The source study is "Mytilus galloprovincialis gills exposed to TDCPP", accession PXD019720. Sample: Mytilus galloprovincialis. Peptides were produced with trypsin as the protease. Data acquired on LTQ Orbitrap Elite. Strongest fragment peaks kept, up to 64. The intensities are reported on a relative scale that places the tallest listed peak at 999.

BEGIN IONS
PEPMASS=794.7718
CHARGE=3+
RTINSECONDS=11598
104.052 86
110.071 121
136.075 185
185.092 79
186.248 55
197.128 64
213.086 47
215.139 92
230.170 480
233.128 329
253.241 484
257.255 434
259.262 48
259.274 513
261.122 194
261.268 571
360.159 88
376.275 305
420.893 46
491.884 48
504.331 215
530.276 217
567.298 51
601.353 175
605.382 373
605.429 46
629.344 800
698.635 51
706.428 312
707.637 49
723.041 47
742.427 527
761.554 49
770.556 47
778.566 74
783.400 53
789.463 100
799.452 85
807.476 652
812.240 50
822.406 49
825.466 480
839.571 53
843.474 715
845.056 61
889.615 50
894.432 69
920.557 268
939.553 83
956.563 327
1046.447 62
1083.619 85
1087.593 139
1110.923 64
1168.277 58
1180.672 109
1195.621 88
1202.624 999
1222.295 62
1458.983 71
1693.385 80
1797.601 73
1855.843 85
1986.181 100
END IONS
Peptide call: [+229.1629]-DQGVLTLMDPYLTTTQK[+229.1629] (0.99)
Elemental formula: C100[13C]8H178N22[15N]2O33S | Monoisotopic mass: 2381.2918 Da | Precursor mass error: +0.7 ppm | Explained intensity: 68% | Backbone bonds with an ion: 14 of 16 | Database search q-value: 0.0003 | Species: Mytilus galloprovincialis | Order not fixed by the main ion series: D1-G3
Peak labels: 1202.624 b9, 629.344 b4, 843.474 b6, 807.476 y5, 742.427 b5, 825.466 b6-H2O, 230.170 intact tag, 605.382 y3, 233.128 internal-PY-CO, 956.563 b7, 706.428 y4, 376.275 y1, 920.557 y6, 530.276 b3, 504.331 y2, 261.122 internal-PY, 136.075 imm Y, 601.353 a4, 1087.593 b8, 1180.672 y8, 789.463 y5-H2O, 215.139 internal-LT, 360.159 internal-LMD, 104.052 imm M, 1083.619 y7, 185.092 internal-DP-CO, 197.128 internal-LT-H2O, 213.086 internal-DP